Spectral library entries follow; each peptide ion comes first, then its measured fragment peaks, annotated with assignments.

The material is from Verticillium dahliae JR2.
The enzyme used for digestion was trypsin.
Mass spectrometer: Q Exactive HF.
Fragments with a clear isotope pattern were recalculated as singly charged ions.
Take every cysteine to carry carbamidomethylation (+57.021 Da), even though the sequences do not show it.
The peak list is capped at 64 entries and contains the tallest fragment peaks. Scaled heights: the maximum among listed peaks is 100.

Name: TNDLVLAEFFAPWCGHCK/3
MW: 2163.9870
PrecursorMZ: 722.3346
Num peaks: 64
175.1190 3
185.1288 6 int LA
185.1649 4 int LV-CO
201.0875 5 int AE
201.1232 5 int DL-CO
213.1600 6 int LV
216.0982 13 b2
229.1185 7 int DL
230.0777 4 int ND
235.1078 4
249.1598 31
274.1877 6
277.1187 4 int EF
277.1548 10
295.1439 5 int FF
307.1442 6 y2
314.0983 6 b3-NH3
314.1701 8 int LAE
328.1871 7 int DLV
331.1247 39 b3
343.1598 5 int NDL
348.1547 7 int AEF
381.1753 4
392.1815 18
399.1864 14
416.2150 6 a4
427.1852 6 b4-NH3
444.2086 11 b4
461.2429 3
495.2263 3 int AEFF
501.2241 6 y4
504.2773 8
543.2807 3 b5
566.2612 3
617.3611 13
638.2500 6 int PWCGH
648.3570 5
661.2522 13 y5
679.3451 3
730.4472 7
761.4382 4
798.2781 3 int PWCGHC
815.4506 3
817.4780 16
847.3331 9 y6
904.5106 28
926.3743 4
944.3853 100 y7
1015.4229 35 y8
1051.5785 17
1075.5366 3
1106.5771 5
1147.5765 8
1162.4910 21 y9
1166.6052 48
1188.6493 4
1260.6613 11
1279.6936 3
1309.5585 17 y10
1373.7450 7
1438.6021 7 y11
1487.7842 18
1509.6389 11 y12
1622.7220 6 y13
Estimated confidence: 99%

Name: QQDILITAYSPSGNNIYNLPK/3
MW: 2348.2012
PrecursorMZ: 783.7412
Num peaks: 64
185.0928 8 int SP
197.1279 7
201.1233 5
207.1123 4
226.1552 5 y2-H2O
240.0967 4 b2-NH3
244.1656 35 y2
251.1038 8 int YS
322.1383 4 int AYS
342.2009 5 int DIL
354.1383 4 b3-H2O
355.1244 12 b3-NH3
357.2502 6 y3
369.1782 6
372.1500 5 b3
397.1716 12
423.1868 5 int TAYS
440.2137 18
453.1694 5
467.2231 5 b4-H2O
468.2086 19 b4-NH3
470.1960 4 int PSGNN
471.2938 7 y4
485.2352 11 b4
544.2365 6
580.3123 8 b5-H2O
581.2942 14 b5-NH3
583.2728 5
598.3209 19 b5
634.3557 23 y5
693.3974 6 b6-H2O
711.4133 6 b6
716.3680 7
734.8954 4
752.3915 7
770.4064 7
776.4179 7
794.4416 40 b7-H2O
795.4261 6 b7-NH3
799.3840 5
812.4434 5
812.4518 6 b7
844.4298 8
848.4351 5
861.4672 5
865.4791 26 b8-H2O
866.4646 5 b8-NH3
883.4920 9 b8
896.4731 4
956.4445 8
973.4733 15
1007.4899 10
1032.5424 18 y9
1043.4783 4
1060.4949 6
1084.5461 4
1119.5814 21 y10
1154.5636 9
1199.6100 12 y11-NH3
1216.6313 100 y11
1218.6481 8
1303.6581 27 y12
1466.7123 4 y13
1565.7856 18
Estimated confidence: 99%

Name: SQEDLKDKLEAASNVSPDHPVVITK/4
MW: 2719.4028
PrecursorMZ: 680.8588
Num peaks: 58
195.0875 2
201.1234 1
213.0871 1
215.1391 1
216.0982 7 b2
233.1651 5
235.1070 1
248.1611 3 y2
261.1606 2
263.1024 1
294.1821 1
296.1362 3
296.1958 1 int PVV
300.1525 2
319.1975 3
345.1405 1 b3
361.2458 1 y3
460.1678 1 b4
546.8040 2 y10^2
640.3224 1
646.3312 1
656.4349 6 y6
662.3224 1
671.3519 2
696.8779 1 y13^2
697.3687 2
705.3203 2
730.4108 1
732.3821 2
741.3310 1
746.7160 1
758.4135 1
781.3760 4
790.4219 1
793.4921 3 y7
817.3927 6
905.4573 3
939.4578 1
949.4538 1
953.4562 1
961.4147 2
980.4435 2
1002.5114 14
1005.5733 11 y9
1062.5458 2
1063.5721 3
1081.5472 2
1092.6066 5 y10
1099.5638 100
1529.7421 3 b14
1534.8246 2 y15
1660.9011 2
1663.8612 2 y16
1713.8160 2
1927.9282 1 b18
2350.2058 2
2505.3191 3 y23
2721.3997 8
Estimated confidence: 99%

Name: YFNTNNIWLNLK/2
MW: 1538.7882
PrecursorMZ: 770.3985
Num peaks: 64
120.0812 41 F immonium
129.1027 12 y1-H2O
130.0867 7 y1-NH3
136.0759 89 Y immonium
147.1131 14 y1
159.0920 10 W immonium
171.0763 4
175.1197 13
183.1491 3
185.0927 4
188.1034 5 int NT-CO
200.1396 7 int NI-CO
216.0981 11 int NT
221.1282 5
228.1348 8 int NI
235.1075 7
249.1227 4
260.1973 14 y2
262.1183 7 int FN
263.1020 6
272.1731 3
283.1443 100 a2
292.1300 5
300.1706 5 int IW
311.1383 27 b2
330.1410 4 int NTN
342.1774 5 int NNI
346.1386 3
357.2147 10 y3-NH3
374.2400 32 y3
414.2136 11 int NIW
425.1793 7 b3
427.1530 4
444.1798 4
447.1862 4
487.3242 33 y4
513.3166 16
527.3015 5 int NIWL
540.2418 4
557.2762 5
612.3831 5
656.3754 3 y5-NH3
673.4041 53 y5
726.3268 3
740.4394 8
741.4488 12
786.4892 14 y6
822.3808 4
839.4008 5
887.5126 7
888.5159 14
900.5338 12 y7
901.5493 4
1014.5786 19 y8
1016.5480 4
1023.5104 4
1073.5752 12
1115.6252 18 y9
1175.6208 5
1212.6403 16 y10-NH3
1229.6624 31 y10
1503.7048 4
1520.7205 19
1538.7393 55
Estimated confidence: 99%

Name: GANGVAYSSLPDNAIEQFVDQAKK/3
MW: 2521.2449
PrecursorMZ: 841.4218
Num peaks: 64
183.1129 4
183.1497 2 int LP-CO
186.0881 2 int AN
200.1395 2 int AK
207.1124 3 int AY-CO
211.1442 3 int LP
213.0869 2 int PD
226.1187 3
228.1347 2 int GVA
235.1071 3 int AY
243.1082 4 b3
255.1089 2
270.1463 3
271.1393 6 int NGV
275.2078 3 y2
297.1556 7
300.1305 12 b4
311.1358 4
320.1245 5
325.1495 3
327.1296 4 int PDN
353.1935 3
354.1784 22
371.2050 8 a5
373.1516 4
382.1723 11 b5-NH3
391.1607 4
398.1678 6 int PDNA
399.1964 3 b5
408.1866 2
425.2152 9
433.2081 2
453.2078 4 b6-NH3
474.3043 6 y4
476.2514 2
483.2581 2
486.2305 2
494.2602 3
504.2455 5 int EQFV
511.2525 4 int PDNAI
522.2562 3
588.2755 2
589.3311 7 y5
640.2902 2 int PDNAIE
688.4006 5 y6
768.3516 2
835.4709 8 y7
901.9688 3 y16^2
902.4499 3
963.5242 8 y8
1062.5294 7 y19^2
1074.5778 4
1092.5691 19 y9
1129.5038 2
1205.6510 12 y10
1276.7007 3 y11
1277.6831 2
1390.7296 9 y12
1505.7538 3 y13
1584.7894 8 y14-H2O
1602.8136 100 y14
1715.9009 10 y15
1889.9659 14 y17
2053.0215 9 y18
Estimated confidence: 99%